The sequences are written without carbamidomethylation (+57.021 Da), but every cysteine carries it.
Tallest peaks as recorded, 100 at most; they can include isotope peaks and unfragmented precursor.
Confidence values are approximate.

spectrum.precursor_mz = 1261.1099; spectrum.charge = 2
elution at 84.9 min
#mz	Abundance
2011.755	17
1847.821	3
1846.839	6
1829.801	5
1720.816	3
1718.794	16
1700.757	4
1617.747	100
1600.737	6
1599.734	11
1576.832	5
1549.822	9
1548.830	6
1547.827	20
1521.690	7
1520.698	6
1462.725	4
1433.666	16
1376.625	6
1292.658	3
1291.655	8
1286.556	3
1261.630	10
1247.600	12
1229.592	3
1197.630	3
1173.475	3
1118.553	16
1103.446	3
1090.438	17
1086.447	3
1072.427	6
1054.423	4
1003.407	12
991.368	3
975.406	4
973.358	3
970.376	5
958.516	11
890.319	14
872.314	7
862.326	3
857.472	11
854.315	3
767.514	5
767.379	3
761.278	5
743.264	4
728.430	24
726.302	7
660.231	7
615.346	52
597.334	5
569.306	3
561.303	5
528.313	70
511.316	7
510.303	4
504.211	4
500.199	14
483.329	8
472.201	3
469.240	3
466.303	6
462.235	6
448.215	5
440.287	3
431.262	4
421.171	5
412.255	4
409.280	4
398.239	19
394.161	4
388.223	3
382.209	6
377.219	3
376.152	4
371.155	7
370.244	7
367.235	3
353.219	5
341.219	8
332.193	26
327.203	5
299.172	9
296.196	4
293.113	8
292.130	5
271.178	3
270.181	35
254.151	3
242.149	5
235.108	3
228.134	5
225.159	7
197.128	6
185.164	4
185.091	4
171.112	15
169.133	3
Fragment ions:
332.19,y3 +GQK
431.26,y4 +V
528.31,y5 +P
615.35,y6 +S
728.43,y7 +L
857.47,y8 +E
958.52,y9 +T
1118.55,y10 +C
1247.60,y11 +E
1376.63,y12 +E
1433.67,y13 +G
1520.70,y14 +S
1617.75,y15 +P
1718.79,y16 +T
171.11,b2 +GL
270.18,b3 +V
440.29,b5 +IG
511.32,b6 +A
597.33,y6-H2O
1229.59,y11-H2O
1599.73,y15-H2O
1700.76,y16-H2O
1829.80,y17-H2O
483.33,a6
169.13,int(PV-CO)
185.09,int(PS)
197.13,int(PV)
235.11,int(AY)
242.15,int(IGA)
254.15,int(PVG)
292.13,int(GAY)
293.11,int(YE)
341.22,int(VIGA)
371.16,int(PSGE)
376.15,int(YET-H2O)
382.21,int(PVGQ)
394.16,int(YET)
421.17,int(GAYE)
500.20,int(PSGEE)
504.21,int(CTEL)
660.23,int(PSGEEC)
1521.69,y14 iso1
1600.74,y15-H2O iso1
What it could be:
1. GLVIGAYETPSGEECTELSPVGQK, probability 99%
Elemental formula: C108H173N27O40S | Error: -0.1 ppm | Explained intensity: 63% | Bond coverage: 18 of 23 | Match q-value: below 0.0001 | Precursor neutral mass: 2520.205 Da | Order not shown by the fragments: G1-L2, I4-G5, Y7-E8, G22-K24

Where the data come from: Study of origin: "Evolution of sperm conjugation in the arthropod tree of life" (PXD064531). Recorded for this sample: organism: Cuerna striata; material: spermatostyles (pooled from several males); extract: SDS-PAGE gel slice, in-gel tryptic digest; fraction: gel slice 2. Enzyme: trypsin. Recorded on Orbitrap Fusion Lumos.